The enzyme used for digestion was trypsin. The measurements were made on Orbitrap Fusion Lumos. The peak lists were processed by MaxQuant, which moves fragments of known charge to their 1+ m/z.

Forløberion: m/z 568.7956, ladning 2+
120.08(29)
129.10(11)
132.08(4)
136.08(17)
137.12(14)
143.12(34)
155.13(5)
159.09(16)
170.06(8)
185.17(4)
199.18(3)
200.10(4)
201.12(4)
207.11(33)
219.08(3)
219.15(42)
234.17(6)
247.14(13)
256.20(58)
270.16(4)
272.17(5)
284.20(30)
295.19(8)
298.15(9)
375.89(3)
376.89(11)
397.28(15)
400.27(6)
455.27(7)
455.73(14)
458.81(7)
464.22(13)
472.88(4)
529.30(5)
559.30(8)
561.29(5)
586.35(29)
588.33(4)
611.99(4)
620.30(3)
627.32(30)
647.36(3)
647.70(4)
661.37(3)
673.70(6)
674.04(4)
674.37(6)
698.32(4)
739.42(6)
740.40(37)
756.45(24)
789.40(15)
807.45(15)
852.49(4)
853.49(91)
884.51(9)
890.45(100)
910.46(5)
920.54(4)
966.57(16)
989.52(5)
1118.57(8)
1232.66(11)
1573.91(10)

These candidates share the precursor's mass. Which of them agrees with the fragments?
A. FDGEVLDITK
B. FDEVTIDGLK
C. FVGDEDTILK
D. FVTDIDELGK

(D)
The number of matched b and y ions is 1 for A, 1 for B, 3 for C and 6 for D.

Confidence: 99%
Peaks accounted for: y8 at 890.45, a2 at 219.15, Imm-F at 120.08, y7 at 789.40, b2 at 247.14, y1-H2O at 129.10, y6 at 674.37, y9 at 989.52, y5 at 561.29